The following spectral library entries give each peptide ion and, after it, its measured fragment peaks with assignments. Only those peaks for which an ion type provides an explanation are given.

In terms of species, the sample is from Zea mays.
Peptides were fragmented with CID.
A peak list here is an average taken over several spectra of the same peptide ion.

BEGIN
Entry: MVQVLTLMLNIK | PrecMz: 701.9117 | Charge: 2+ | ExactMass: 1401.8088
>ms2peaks
203.118,12 = a2
231.113,8 = b2
327.198,7 = internal VQV
346.173,4 = internal TLM
359.168,65 = b3
374.234,19 = y3
430.247,13 = a4
458.235,34 = b4
487.315,20 = y4
571.318,12 = b5
572.331,5 = b5 isotope
577.843,32 = y10-H2O++
586.851,6 = y10++
618.355,38 = y5
654.353,10 = b6-H2O
731.436,56 = y6
767.434,8 = b7-H2O
832.484,100 = y7
945.566,99 = y8
1026.614,7 = y9-H2O
1044.632,52 = y9
1155.666,9 = y10-NH3
1172.694,30 = y10
END
How sure: confident, 99%

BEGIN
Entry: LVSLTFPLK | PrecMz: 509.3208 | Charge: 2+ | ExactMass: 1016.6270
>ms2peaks
357.243,15 = y3
504.308,10 = y4
605.357,20 = y5
718.441,11 = y6
787.464,6 = y7-H2O
805.472,100 = y7
886.524,3 = y8-H2O
904.540,14 = y8
END
How sure: confident, 99%

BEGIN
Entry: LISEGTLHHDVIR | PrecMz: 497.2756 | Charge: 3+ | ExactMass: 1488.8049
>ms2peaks
199.175,4 = a2
352.155,4 = internal HDV
375.146,7 = internal SEGT
387.264,9 = y3
388.705,8 = y6++
390.143,4 = internal HHD
409.214,5 = internal GTLH
445.243,6 = y7++
465.239,3 = internal HDVI
489.216,3 = internal HHDV
502.289,24 = y4
515.272,8 = y9-H2O++
524.279,23 = y9++
579.797,9 = y10-H2O++
588.799,13 = y10++
622.318,5 = y5-NH3
623.309,17 = y11-H2O++
632.315,100 = y11++
639.345,69 = y5
679.848,9 = y12-H2O++
688.857,25 = y12++
759.376,3 = y6-NH3
776.403,57 = y6
889.487,15 = y7
1047.552,9 = y9
END
How sure: confident, 99%